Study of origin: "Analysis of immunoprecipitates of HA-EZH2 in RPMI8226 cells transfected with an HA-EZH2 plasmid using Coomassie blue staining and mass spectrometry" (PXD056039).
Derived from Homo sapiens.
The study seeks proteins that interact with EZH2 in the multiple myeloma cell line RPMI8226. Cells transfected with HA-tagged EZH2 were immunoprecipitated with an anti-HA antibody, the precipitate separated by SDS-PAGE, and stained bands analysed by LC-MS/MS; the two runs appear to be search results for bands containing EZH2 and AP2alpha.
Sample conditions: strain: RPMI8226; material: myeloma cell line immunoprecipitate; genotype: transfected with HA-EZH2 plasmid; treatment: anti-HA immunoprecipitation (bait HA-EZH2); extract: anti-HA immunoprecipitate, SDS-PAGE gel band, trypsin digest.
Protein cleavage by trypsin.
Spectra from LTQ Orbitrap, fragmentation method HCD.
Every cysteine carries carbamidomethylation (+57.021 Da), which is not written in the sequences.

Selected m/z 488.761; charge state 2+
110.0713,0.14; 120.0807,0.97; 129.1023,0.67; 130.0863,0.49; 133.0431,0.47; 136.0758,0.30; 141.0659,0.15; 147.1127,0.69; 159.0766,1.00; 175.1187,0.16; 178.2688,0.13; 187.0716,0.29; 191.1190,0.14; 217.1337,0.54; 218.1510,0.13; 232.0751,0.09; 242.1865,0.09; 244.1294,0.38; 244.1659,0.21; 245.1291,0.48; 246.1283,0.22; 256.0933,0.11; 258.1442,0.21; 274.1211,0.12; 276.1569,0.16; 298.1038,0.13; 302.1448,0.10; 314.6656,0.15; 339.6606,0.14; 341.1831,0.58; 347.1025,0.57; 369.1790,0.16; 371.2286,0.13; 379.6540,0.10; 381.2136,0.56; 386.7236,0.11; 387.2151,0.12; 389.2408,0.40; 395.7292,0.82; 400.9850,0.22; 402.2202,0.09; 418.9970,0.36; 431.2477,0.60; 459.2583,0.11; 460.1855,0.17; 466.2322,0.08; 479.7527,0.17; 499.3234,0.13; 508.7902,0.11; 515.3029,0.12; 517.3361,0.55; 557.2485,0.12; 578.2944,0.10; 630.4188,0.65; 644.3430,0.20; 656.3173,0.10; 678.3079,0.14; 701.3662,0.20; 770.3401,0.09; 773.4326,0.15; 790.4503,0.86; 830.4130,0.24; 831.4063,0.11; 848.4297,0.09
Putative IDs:
- DACIKLEK (99%)
Elemental formula: C41H73N11O14S
Matched intensity: 57%
Backbone bonds with an ion: 7 of 7
Source protein: Protein argonaute-1 (AGO1, Q9UL18)
Protein's organism: Homo sapiens
Residues whose order the peaks leave open: none
Identified fragments: 159.0766 = a2+, 790.4503 = y6+, 395.7292 = y6++, 147.1127 = y1+, 129.1023 = y1-H2O+, 630.4188 = y5+, 431.2477 = y7++, 347.1025 = b3+, 517.3361 = y4+, 130.0863 = y1-NH3+, 133.0431 = imm. C(cam), 389.2408 = y3+, 187.0716 = b2+, 830.4130 = b7+, 246.1283 = int CI-CO, 258.1442 = y2-H2O+, 701.3662 = b6+, 479.7527 = prec-H2O++, 460.1855 = b4+, 276.1569 = y2+, 499.3234 = y4-H2O+, 371.2286 = y3-H2O+, 387.2151 = y6-NH3++, 515.3029 = int CIKL, 274.1211 = int CI, 386.7236 = y6-H2O++, 242.1865 = int IK, 402.2202 = int CIK, 232.0751 = int AC